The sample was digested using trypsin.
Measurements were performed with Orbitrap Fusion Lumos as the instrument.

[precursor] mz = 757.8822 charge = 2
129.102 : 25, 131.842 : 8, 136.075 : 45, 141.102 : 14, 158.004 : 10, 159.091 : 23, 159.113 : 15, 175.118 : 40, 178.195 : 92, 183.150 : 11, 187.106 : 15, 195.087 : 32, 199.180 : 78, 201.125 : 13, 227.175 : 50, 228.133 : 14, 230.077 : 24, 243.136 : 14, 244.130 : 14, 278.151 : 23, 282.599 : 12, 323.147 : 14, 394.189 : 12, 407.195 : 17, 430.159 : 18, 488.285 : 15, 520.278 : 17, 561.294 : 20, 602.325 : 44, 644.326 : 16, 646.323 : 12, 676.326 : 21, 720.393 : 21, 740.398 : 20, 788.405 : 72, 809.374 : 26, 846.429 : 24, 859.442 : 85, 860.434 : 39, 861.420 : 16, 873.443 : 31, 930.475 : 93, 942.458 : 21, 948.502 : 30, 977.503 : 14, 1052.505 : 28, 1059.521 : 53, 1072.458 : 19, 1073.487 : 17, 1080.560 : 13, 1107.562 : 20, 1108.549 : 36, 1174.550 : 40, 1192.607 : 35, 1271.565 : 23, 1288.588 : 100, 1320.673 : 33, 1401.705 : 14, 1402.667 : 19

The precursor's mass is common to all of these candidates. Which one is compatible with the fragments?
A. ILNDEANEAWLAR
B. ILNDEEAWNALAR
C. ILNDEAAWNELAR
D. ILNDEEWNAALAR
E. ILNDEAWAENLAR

ILNDEAAWNELAR, choice C. Matched b and y ions per candidate: 7 for A, 6 for B, 10 for C, 6 for D and 8 for E.

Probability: 99%
Explained peaks: Imm-W (159.091), y1 (175.118), a2 (199.180), b2 (227.175), internal ND (230.077), internal NDEA (430.159), y4 (488.285), y5 (602.325), y6 (788.405), y7 (859.442), y8 (930.475), y9 (1059.521), y10 (1174.550), y11-NH3 (1271.565), y11 (1288.588)
Probable co-eluting peptide: LGGPNQDLTVLEMK/2 at m/z 757.90, with b3 (228.133), y2 (278.151), y3 (407.195), y4 (520.278), y6 (720.393), y8 (948.502), y13 (1401.705)